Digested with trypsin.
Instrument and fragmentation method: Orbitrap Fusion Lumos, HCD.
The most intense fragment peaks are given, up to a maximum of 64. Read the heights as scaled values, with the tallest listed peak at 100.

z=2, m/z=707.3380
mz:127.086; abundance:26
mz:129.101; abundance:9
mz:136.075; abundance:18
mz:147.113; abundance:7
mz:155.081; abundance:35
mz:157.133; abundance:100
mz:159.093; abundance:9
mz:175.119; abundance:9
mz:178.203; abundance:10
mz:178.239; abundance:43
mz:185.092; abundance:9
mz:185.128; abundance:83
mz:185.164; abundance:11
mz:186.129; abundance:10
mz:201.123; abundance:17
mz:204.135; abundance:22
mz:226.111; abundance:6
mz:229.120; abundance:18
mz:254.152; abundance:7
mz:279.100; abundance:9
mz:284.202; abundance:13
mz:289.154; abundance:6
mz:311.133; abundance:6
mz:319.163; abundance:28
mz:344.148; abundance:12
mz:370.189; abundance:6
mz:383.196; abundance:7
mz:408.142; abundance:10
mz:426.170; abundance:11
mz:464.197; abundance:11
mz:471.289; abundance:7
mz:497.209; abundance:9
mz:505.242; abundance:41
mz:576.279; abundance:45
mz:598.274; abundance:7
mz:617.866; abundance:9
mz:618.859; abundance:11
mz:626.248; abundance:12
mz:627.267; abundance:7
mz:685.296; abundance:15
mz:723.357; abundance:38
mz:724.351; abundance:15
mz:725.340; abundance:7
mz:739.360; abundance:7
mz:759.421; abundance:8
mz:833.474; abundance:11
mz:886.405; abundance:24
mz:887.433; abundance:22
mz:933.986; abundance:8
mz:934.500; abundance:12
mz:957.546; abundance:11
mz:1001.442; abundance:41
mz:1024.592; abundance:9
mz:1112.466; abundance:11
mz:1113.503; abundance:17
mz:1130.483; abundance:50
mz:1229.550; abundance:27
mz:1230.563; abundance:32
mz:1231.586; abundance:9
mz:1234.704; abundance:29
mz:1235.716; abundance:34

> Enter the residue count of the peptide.
12 residues in total.

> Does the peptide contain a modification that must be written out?
Modifications to report: none.

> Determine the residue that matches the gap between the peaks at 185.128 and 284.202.
It works out to 99.074, which fits valine (V) (residue mass 99.068).

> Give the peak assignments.
147.113 y1+
204.135 y2+
319.163 y3+
505.242 y4+
576.279 y5+
723.357 y6+
886.405 y7+
1001.442 y8+
1130.483 y9+
1229.550 y10+
185.128 b2+
284.202 b3+
129.101 y1-H2O+
1112.466 y9-H2O+
157.133 a2+
201.123 int VE-CO
229.120 int VE
279.100 int DY
344.148 int VED
408.142 int EDY
426.170 int DYF
136.075 immonium Y
159.093 immonium W
186.129 b2+ 13C
1230.563 y10+ 13C

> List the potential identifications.
ALVEDYFAWDGK
How sure: high
Next best: nothing close